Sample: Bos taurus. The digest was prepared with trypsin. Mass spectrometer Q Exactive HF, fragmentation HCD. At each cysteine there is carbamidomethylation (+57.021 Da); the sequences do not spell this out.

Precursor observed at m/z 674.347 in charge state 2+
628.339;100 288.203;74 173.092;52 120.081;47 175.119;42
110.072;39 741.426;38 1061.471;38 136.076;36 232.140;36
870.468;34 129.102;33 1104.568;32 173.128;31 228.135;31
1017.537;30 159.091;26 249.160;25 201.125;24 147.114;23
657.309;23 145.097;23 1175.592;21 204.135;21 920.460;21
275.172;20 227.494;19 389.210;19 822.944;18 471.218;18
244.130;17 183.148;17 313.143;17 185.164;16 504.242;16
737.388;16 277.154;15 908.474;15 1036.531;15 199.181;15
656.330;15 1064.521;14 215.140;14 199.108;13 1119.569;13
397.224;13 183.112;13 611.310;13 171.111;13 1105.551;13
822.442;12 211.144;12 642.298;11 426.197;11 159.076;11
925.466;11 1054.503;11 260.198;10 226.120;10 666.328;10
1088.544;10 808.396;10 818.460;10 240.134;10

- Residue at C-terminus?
  Arginine (R)

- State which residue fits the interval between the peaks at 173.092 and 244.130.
  The difference is 71.038, which corresponds to alanine (A), residue mass 71.037.

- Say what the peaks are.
  175.119,y1
232.140,y2
628.339,y6
741.426,y7
870.468,y8
1017.537,y9
1104.568,y10
173.092,b2
244.130,b3
611.310,y6-NH3
226.120,b3-H2O
145.097,a2
120.081,immonium F

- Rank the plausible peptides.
  TAASFELPALDGR
Confidence: 99%
Other contenders: n/a

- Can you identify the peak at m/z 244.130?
  The peak at m/z 244.130 is the ion b3, which here means the first 3 residues (TAA), charge 1+.

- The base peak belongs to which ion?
  The peak at m/z 628.339 belongs to y6, i.e. the last 6 residues (PALDGR), charge 1+.

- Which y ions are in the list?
  y1, y2, y6, y7, y8, y9 and y10.